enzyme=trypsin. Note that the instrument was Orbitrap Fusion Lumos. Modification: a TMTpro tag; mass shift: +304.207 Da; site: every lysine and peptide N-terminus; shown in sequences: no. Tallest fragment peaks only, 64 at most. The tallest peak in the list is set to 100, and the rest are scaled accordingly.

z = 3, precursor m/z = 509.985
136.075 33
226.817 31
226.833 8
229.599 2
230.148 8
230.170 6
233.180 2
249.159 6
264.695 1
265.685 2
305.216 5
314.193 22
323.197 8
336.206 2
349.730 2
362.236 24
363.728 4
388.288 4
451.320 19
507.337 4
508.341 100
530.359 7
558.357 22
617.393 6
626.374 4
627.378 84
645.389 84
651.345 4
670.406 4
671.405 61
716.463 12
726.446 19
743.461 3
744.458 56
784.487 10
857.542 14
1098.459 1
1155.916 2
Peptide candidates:
1. GPVSVLYGK (near certain, 99%)
Elemental formula: C59[13C]14H120N12[15N]4O18; Theoretical neutral mass: 1526.9318 Da; Explained intensity: 81%; Backbone bonds with an ion: 7 of 8; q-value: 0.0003; Observed mass: 1526.933 Da
Fragment matches: 136.075 is immonium Y, 305.216 is cleaved tag, 336.206 is y3 2+, 362.236 is b1, 451.320 is y1, 508.341 is y2, 530.359 is a3, 558.357 is b3, 617.393 is a4, 627.378 is b4-H2O, 645.389 is b4, 671.405 is y3, 716.463 is a5, 726.446 is b5-H2O, 744.458 is b5, 784.487 is y4, 857.542 is b6